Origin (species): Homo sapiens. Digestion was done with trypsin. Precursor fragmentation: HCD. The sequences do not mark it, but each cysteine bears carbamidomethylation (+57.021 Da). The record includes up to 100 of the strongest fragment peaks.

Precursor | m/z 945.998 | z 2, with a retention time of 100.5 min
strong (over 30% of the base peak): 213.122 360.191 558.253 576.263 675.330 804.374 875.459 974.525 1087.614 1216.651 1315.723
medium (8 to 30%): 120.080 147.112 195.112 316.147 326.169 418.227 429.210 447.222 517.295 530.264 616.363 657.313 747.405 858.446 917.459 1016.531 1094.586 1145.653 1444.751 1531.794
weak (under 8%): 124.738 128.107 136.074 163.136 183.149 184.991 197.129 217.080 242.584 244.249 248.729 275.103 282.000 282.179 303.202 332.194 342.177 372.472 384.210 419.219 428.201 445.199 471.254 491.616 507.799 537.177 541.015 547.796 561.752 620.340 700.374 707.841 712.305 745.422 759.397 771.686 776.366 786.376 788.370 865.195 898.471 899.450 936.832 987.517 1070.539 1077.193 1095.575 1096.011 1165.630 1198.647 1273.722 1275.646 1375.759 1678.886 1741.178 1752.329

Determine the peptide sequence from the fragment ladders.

The precursor has m/z 945.998 and charge 2+, which gives a neutral mass of 1889.981 Da.

y series | from C-terminus | start H2O + H+ (19.018):
y1 147.112: +128.094 = K
y? 303.202: +156.090 = a gap (could be R, or G + V, in either order)
y? 418.227: +115.025 = D
y? 517.295: +99.068 = V
y? 616.363: +99.068 = V
y? 747.405: +131.042 = M
y? 875.459: +128.054 = Q
y? 974.525: +99.066 = V
y? 1087.614: +113.089 = L/I
y? 1216.651: +129.037 = E
y? 1315.723: +99.072 = V
y? 1444.751: +129.028 = E
y? 1531.794: +87.043 = S
From the last y ion to the whole peptide (MH+): 359.19 = an unassigned stretch

The b series is read from the N-terminus and starts from a proton (1.007):
b? 213.122: +212.115 = an unassigned stretch
b? 360.191: +147.069 = F
b? 447.222: +87.031 = S
b? 576.263: +129.041 = E
b? 675.330: +99.067 = V
b? 804.374: +129.044 = E
b? 917.459: +113.085 = L/I
b? 1016.531: +99.072 = V

Together the steps give [212.115]FSEVELVQMVVD[156.090]K, with each open stretch written as its mass. Leu and Ile weigh the same, so both are written L.

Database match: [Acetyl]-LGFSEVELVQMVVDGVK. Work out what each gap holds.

The gap of 212.115 is [Acetyl]-LG, calculated 212.116.
The gap of 156.090 is GV, calculated 156.090.
Its calculated mass is 1889.981 Da, and the precursor gives 1889.981.

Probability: 99%
Labelled peaks: 1216.65: y11 | 558.25: b5-H2O | 974.53: y9 | 576.26: b5 | 1315.72: y12 | 804.37: b7 | 213.12: b2 | 1087.61: y10 | 875.46: y8 | 675.33: b6 | 360.19: b3 | 1531.79: y14 | 517.30: y5 | 429.21: b4-H2O | 447.22: b4 | 747.41: y7 | 418.23: y4 | 120.08: Imm-F | 195.11: b2-H2O | 917.46: b8 | 1444.75: y13 | 616.36: y6 | 147.11: y1 | 1016.53: b9 | 316.15: int(SEV) | 657.31: b6-H2O | 858.45: y8-NH3 | 128.11: a1 | 332.19: a3 | 303.20: y3 | 217.08: int(SE) | 899.45: b8-H2O | 1198.65: y11-H2O | 342.18: b3-H2O